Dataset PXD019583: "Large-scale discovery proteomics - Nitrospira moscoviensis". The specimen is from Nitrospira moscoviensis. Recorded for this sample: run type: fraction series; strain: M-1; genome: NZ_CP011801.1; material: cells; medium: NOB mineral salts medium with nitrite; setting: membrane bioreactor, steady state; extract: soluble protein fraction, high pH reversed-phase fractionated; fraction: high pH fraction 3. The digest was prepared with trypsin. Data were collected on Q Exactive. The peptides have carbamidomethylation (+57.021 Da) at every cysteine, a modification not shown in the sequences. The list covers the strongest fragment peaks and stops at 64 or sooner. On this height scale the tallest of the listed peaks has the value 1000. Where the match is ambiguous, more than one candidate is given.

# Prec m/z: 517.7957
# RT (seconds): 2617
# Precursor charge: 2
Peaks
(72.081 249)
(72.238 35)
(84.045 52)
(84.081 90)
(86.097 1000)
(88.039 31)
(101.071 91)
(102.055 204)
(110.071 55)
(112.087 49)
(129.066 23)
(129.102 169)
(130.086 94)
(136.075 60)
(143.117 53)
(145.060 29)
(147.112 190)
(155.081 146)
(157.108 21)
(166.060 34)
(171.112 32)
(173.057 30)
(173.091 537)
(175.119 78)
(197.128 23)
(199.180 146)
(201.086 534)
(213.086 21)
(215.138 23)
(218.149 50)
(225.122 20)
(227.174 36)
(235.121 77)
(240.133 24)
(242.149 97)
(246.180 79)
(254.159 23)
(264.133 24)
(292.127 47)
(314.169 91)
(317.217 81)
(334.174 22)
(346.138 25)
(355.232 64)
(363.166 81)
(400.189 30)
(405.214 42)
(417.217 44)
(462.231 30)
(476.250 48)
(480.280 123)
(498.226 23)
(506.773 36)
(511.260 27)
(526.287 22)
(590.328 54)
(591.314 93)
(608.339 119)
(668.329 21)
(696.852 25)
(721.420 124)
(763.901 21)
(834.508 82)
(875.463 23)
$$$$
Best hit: AELIQYAVK (prob. 0.99)
Mods: none
Calculated mass: 1033.5808 Da
Intensity explained: 81%
Bonds covered: 7 of 8
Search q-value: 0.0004
Protein match: Glutathionylspermidine synthase pre-ATP-grasp-like domain-containing protein (NITMOv2_4077, A0A0K2GHR0)
Protein's organism: Nitrospira moscoviensis
Measured neutral mass: 1033.577 Da
Stretches of unproven order: A1-E2
Fragment ions: 147.112 y1 +K | 246.180 y2 +V | 317.217 y3 +A | 480.280 y4 +Y | 608.339 y5 +Q | 721.420 y6 +I | 834.508 y7 +L | 201.086 b2 +AE | 314.169 b3 +L | 129.102 y1-H2O | 130.086 y1-NH3 | 591.314 y5-NH3 | 173.091 a2 | 143.117 internal AV-CO | 171.112 internal AV | 199.180 internal LI-CO | 227.174 internal LI | 242.149 internal IQ | 264.133 internal QY-CO | 292.127 internal QY | 334.174 internal YAV | 355.232 internal LIQ | 363.166 internal QYA | 405.214 internal IQY | 462.231 internal QYAV | 476.250 internal IQYA | 72.081 Imm-V | 84.045 Imm-E-H2O | 84.081 Imm-K-NH3 | 86.097 Imm-L/I | 101.071 Imm-Q | 102.055 Imm-E | 136.075 Imm-Y